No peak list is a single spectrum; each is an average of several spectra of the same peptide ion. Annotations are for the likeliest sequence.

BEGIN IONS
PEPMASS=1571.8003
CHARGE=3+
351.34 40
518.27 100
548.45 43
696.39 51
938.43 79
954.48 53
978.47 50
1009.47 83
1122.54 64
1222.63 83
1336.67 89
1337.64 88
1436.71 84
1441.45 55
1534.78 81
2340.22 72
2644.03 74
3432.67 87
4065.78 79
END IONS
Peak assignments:
518.27	y5
938.43	y9
1009.47	y10
1122.54	y11
1336.67	y13
1534.78	y15
Ranking:
1) LDAQGRPIPLIAETGGMNAMIVDSSALTEQVVVDVLASAFDSAGQR (confidence 0.60)

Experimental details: organism=Escherichia coli. For these spectra the fragmentation method was HCD.